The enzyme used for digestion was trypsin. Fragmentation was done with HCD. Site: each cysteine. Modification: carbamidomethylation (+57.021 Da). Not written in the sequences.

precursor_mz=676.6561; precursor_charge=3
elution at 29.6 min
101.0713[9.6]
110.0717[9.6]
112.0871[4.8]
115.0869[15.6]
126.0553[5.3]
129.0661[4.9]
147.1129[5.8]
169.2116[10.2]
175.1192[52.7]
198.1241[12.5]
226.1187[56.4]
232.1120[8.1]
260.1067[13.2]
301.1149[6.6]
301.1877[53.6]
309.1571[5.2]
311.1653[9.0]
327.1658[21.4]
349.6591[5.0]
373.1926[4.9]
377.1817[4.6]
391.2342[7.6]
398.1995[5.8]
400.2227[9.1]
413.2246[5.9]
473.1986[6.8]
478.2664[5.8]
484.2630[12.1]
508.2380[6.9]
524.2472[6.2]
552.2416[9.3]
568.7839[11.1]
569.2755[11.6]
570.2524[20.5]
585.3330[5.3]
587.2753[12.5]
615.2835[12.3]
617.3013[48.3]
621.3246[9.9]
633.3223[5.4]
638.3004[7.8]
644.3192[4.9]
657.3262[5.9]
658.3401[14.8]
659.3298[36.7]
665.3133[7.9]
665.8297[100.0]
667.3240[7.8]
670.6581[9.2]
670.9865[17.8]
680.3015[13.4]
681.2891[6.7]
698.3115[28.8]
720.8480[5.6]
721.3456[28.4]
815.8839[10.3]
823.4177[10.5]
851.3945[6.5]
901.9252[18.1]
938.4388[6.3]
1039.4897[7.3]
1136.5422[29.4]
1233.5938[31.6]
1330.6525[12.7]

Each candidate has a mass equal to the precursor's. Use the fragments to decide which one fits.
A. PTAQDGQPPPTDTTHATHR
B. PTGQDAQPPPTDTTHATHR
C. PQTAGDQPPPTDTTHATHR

Pick C, PQTAGDQPPPTDTTHATHR. The b and y ion matches total 18 for A, 16 for B and 22 for C.

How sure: 99%
Assignments: y12++ at 665.83 | b2 at 226.12 | y1 at 175.12 | y11++ at 617.30 | y11 at 1233.59 | y10 at 1136.54 | b7 at 698.31 | y13-NH3++ at 721.35 | b3 at 327.17 | b6 at 570.25 | y17++ at 901.93 | prec-NH3+++ at 670.99 | b7-H2O at 680.30 | y12 at 1330.65 | a2 at 198.12 | y4 at 484.26 | y10++ at 568.78 | y7 at 823.42 | y15++ at 815.88 | y5 at 621.32 | imm. Q at 101.07 | imm. H at 110.07 | b6-H2O at 552.24 | prec-H2O+++ at 670.66 | y5++ at 311.17 | y9 at 1039.49 | internal PPPTD at 508.24 | b7-NH3 at 681.29 | internal GDQ at 301.11 | y16++ at 851.39 | y8 at 938.44 | y3 at 413.22 | b4 at 398.20 | y13-H2O++ at 720.85 | b3-H2O at 309.16 | internal AG at 129.07 | imm. R-NH3 at 112.09